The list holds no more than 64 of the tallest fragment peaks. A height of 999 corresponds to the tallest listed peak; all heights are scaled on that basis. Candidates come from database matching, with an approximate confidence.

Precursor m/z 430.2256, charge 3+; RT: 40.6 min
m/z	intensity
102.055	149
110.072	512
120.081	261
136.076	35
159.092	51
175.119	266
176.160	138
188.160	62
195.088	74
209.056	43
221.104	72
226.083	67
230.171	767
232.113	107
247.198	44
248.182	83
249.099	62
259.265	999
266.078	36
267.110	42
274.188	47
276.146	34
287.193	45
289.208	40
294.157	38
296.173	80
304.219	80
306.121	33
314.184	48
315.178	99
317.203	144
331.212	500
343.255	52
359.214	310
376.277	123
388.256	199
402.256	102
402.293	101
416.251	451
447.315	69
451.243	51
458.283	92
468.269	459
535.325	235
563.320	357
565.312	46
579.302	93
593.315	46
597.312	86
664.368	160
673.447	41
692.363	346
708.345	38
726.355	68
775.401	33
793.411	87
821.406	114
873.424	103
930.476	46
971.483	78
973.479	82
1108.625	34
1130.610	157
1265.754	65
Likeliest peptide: (tmt)-WFEEHGVR 0.99
Chemical formula: C57[13C]4H86N15[15N]O15 | Monoisotopic mass: 1287.6563 Da | Cleavages seen: 7 of 7 | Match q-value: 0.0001 | From protein: NADH dehydrogenase-like protein YutJ (yutJ, O32117) | Position in protein: 193-200 | Species: Bacillus subtilis | Precursor neutral mass: 1287.655 Da
Matched peaks:
102.055	149	E immonium
110.072	512	H immonium
120.081	261	F immonium
136.076	35	?
159.092	51	W immonium
175.119	266	y1
176.160	138	?
188.160	62	?
195.088	74	int HG
209.056	43	?
221.104	72	?
226.083	67	?
230.171	767	cleaved tag
232.113	107	?
247.198	44	?
248.182	83	?
249.099	62	int EH-H2O
259.265	999	?
266.078	36	?
267.110	42	int EH
274.188	47	y2
276.146	34	?
287.193	45	?
289.208	40	?
294.157	38	int HGV
296.173	80	?
304.219	80	?
306.121	33	?
314.184	48	y3-NH3
315.178	99	?
317.203	144	?
331.212	500	y3
343.255	52	?
359.214	310	?
376.277	123	?
388.256	199	a1
402.256	102	?
402.293	101	?
416.251	451	b1
447.315	69	?
451.243	51	y4-NH3
458.283	92	?
468.269	459	y4
535.325	235	a2
563.320	357	b2
565.312	46	?
579.302	93	y5-H2O
593.315	46	?
597.312	86	y5
664.368	160	a3
673.447	41	?
692.363	346	b3
708.345	38	y6-H2O
726.355	68	y6
775.401	33	?
793.411	87	a4
821.406	114	b4
873.424	103	y7
930.476	46	?
971.483	78	?
973.479	82	?
1108.625	34	?
1130.610	157	?
1265.754	65	?

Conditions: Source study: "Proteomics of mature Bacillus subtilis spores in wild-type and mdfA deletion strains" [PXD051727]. Sample from Bacillus subtilis PY79. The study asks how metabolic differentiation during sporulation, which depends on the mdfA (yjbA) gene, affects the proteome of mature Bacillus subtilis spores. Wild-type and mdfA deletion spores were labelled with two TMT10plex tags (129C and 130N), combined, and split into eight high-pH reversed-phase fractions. Experimental condition: strain: PY79; material: mature spores; extract: high pH reversed-phase peptide fraction; fraction: 4. Proteolytic enzyme: trypsin. Tandem mass spectra were obtained on Orbitrap Fusion.